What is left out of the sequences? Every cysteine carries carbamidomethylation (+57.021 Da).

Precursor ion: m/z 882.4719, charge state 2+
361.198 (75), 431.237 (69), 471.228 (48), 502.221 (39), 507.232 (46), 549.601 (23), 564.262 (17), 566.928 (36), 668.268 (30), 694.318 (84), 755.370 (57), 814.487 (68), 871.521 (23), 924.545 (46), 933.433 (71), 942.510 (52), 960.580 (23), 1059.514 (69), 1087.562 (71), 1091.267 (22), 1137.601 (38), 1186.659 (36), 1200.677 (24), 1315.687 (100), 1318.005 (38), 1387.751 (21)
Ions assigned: 814.487 y6; 871.521 y7; 1087.562 y9; 1200.677 y10; 1315.687 y11; 564.262 b5; 471.228 int(GLHY)
Call: LYTADLESGLHYLLR
Assignment confidence: high, 90%
Other candidates: n/a
Modified residues: none
Calculated monoisotopic mass: 1762.9254 Da
Precursor error: +2.2 ppm
Share of listed intensity explained: 29%
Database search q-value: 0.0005
Protein: Sulfhydryl oxidase 2 (Qsox2, Q3TMX7)
Protein positions: 316-330
Measured neutral mass: 1762.929 Da
Residues whose order the peaks leave open: L1-A4, E7-S8, L10-R15

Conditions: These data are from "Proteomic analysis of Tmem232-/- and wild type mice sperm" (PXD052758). Source species: Mus musculus. Recorded for this sample: material: sperm from caudal epididymis; time: 8 weeks old; multiplexed genotypes: Tmem232 knockout and wild type. Enzymatic digestion was performed using trypsin. The data come from timsTOF Pro. Processing: isotope clusters collapsed and converted to charge 1; other peaks left as measured.